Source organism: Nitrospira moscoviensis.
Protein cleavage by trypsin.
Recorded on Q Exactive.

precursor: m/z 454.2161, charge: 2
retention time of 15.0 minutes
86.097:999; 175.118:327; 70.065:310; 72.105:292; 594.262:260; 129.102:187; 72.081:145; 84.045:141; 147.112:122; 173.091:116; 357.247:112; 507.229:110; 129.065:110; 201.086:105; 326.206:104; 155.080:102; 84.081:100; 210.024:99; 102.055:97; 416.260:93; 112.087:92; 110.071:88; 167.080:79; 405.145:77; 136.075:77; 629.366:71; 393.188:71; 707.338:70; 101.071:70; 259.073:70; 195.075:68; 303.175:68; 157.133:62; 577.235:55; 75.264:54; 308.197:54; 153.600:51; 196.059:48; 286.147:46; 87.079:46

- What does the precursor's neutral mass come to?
  906.418 Da = 2 × (m/z − 1.00728).

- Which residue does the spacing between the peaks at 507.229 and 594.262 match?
  The residue matching the gap of 87.033 is serine (S), residue mass 87.032.

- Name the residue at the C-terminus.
  R = arginine.

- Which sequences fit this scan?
  EALSNSMR
Certainty: near certain

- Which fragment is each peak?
  immonium L/I	86.097
y1	175.118
y5	594.262
immonium E-H2O	84.045
a2	173.091
y4	507.229
b2	201.086
a1	102.055
immonium R-NH3	112.087
y3	393.188
y6	707.338
y5-NH3	577.235

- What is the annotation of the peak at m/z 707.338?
  The ion observed at m/z 707.338 is y6. It represents the last 6 residues (LSNSMR), charge 1+.

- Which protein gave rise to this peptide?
  histidine kinase (NITMOv2_0513, A0A0K2G7X2), residues 806 to 813.

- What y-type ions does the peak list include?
  y1, y3, y4, y5 and y6.

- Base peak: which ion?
  The m/z 86.097 peak is immonium L/I, meaning the immonium ion of leucine or isoleucine.